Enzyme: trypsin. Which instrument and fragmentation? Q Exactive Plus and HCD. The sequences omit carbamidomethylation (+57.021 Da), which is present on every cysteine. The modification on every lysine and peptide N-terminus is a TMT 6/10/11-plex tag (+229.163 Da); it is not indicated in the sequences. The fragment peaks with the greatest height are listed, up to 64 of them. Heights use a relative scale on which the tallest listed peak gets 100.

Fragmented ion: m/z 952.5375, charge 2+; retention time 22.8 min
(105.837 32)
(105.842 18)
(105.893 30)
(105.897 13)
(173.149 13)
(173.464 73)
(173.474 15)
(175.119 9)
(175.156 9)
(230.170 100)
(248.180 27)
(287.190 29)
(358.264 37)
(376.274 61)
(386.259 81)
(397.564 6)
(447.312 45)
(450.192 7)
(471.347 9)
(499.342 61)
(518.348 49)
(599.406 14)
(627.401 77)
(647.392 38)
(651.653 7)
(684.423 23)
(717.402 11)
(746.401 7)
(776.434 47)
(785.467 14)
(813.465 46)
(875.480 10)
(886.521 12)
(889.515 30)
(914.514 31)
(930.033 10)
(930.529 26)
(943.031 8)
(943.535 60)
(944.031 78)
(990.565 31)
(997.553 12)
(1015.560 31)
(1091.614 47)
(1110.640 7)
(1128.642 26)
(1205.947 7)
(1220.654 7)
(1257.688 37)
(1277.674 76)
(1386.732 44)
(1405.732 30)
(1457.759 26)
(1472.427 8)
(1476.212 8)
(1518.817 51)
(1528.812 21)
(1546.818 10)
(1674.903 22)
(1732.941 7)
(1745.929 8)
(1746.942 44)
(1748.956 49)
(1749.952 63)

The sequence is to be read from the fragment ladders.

Charge 2+ and m/z 952.5375 put the neutral mass of the precursor at 1903.060 Da.

Take water plus a proton (19.018) as the start and read the y series from the C-terminus:
y1 376.274: +357.256 = K(+229.16)
y2 447.312: +71.038 = A
y3 518.348: +71.036 = A
y4 647.392: +129.044 = E
y5 776.434: +129.042 = E
y6 889.515: +113.081 = L/I
y7 990.565: +101.050 = T
y8 1091.614: +101.049 = T
y9 1220.654: +129.040 = E
y10 1277.674: +57.020 = G
y11 1405.732: +128.058 = Q
y12 1518.817: +113.085 = L/I
Difference between MH+ and the last y ion: 385.25 = tentatively R, or G + V, after taking off the terminal +229.16, order unknown

b ions: N-terminus first, starting mass one proton (1.007):
b1 287.190: +286.183 = G with the terminal +229.16
b2 386.259: +99.069 = V
b3 499.342: +113.083 = L/I
b4 627.401: +128.059 = Q
b5 684.423: +57.022 = G
b6 813.465: +129.042 = E
b7 914.514: +101.049 = T
b8 1015.560: +101.046 = T
b9 1128.642: +113.082 = L/I
b10 1257.688: +129.046 = E
b11 1386.732: +129.044 = E
b12 1457.759: +71.027 = A
b13 1528.812: +71.053 = A
Remaining mass between the last b ion and MH+ - H2O: 357.25 = K(+229.16)

Matched peptide: GVLQGETTLEEAAK. Calculated mass: 1903.067 Da. These steps cannot tell L from I.

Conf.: near certain
Interpreted peaks:
y1	376.274
y2	447.312
y3	518.348
y4	647.392
y5	776.434
y6	889.515
y7	990.565
y8	1091.614
y9	1220.654
y10	1277.674
y11	1405.732
y12	1518.817
b1	287.190
b2	386.259
b3	499.342
b4	627.401
b5	684.423
b6	813.465
b7	914.514
b8	1015.560
b9	1128.642
b10	1257.688
b11	1386.732
b12	1457.759
b13	1528.812
b8-18	997.553
b9-18	1110.640
a2	358.264
a3	471.347
a4	599.406
a6	785.467
a7	886.521
precursor-18^2	943.535
precursor-17^2	944.031
intact tag	230.170